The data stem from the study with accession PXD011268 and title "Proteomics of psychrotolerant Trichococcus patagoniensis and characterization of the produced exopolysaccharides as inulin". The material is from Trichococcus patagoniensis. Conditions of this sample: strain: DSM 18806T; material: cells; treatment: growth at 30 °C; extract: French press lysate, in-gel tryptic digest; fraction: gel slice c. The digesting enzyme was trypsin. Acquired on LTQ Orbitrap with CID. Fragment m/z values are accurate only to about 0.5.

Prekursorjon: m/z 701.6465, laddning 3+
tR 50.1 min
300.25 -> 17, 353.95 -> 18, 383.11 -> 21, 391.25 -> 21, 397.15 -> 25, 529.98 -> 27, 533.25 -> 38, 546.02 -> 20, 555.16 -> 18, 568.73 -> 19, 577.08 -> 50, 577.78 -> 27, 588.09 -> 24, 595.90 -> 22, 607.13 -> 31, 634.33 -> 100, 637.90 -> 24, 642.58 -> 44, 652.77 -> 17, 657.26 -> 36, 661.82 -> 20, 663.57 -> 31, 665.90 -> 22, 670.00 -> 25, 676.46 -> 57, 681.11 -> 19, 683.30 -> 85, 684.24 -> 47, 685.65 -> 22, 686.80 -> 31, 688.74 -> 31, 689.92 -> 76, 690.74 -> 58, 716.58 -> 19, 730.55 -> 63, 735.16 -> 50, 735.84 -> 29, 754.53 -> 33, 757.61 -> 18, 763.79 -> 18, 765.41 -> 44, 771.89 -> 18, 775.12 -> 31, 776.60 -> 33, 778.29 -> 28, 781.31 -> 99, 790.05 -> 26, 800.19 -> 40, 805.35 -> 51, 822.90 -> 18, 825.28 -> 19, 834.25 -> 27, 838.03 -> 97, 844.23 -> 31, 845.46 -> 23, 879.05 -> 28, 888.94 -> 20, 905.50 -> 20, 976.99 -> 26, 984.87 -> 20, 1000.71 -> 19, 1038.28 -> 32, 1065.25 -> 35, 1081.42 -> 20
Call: ELGELTFTM(+15.99)WNMGWDEK - firm, 99%
Mods: oxidation on M9
Chemical formula: C94H135N21O30S2
Precursor error: +2.4 ppm
Bonds covered: 11 of 16
Taxon: Trichococcus patagoniensis
Precursor neutral mass: 2101.918 Da
Stretches of unproven order: E1-E4, D15-K17
Marked peaks: y3 +DEK 391.25, y4 +W 577.08, y5 +G 634.33, y6 +M 765.41, y6^2 383.11, y7 +N 879.05, y8 +W 1065.25, y8^2 533.25, y9^2 +M(+15.99) 607.13, y10^2 +T 657.26, y11^2 +F 730.55, y12^2 +T 781.31, y13^2 +L 838.03, b9 1038.28, b11^2 +WN 670.00, b12^2 +M 735.16, b13^2 +G 763.79